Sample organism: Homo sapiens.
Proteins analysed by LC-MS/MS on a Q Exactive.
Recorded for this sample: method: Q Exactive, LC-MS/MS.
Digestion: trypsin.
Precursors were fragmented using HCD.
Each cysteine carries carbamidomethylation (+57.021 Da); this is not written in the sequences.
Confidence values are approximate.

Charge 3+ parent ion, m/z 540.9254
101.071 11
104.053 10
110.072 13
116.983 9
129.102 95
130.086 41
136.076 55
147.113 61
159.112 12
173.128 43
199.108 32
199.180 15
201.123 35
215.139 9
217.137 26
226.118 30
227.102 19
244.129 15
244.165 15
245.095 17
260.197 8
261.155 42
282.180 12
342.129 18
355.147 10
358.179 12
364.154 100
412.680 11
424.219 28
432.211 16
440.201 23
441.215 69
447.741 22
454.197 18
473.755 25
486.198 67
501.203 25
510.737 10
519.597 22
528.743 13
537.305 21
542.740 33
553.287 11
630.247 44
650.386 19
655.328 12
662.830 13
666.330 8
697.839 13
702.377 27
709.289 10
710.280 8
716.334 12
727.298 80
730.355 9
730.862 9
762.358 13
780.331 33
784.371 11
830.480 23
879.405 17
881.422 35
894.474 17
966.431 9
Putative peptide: PEDRNDPM[Oxidation]LLYNK (99%)
PTMs: oxidation on M8 | Calculated mass: 1619.7614 Da | Precursor mass error: -4.3 ppm | Matched intensity: 59% | From protein: Neprilysin (MME, P08473) | Protein's organism: Homo sapiens
Marked peaks: {"y1": 147.113, "y2": 261.155, "y3": 424.219, "y4": 537.305, "y5": 650.386, "y7": 894.474, "y7^2+": 447.741, "y11^2+": 697.839, "y12^2+": 762.358, "b2": 227.102, "b3": 342.129, "b6": 727.298, "b6^2+": 364.154, "b7^2+": 412.680, "b8^2+": 486.198, "b9^2+": 542.740, "y1-H2O": 129.102, "y1-NH3": 130.086, "y2-NH3": 244.129, "y7-CH4SO": 830.480, "b6-H2O": 709.289, "b6-NH3": 710.280, "b6-H2O^2+": 355.147, "a2": 199.108, "p-CH4SO^3+": 519.597, "internal PM[Oxidation]": 245.095, "internal PM[Oxidation]L": 358.179, "internal DRND": 501.203, "immonium M": 104.053, "immonium Y": 136.076}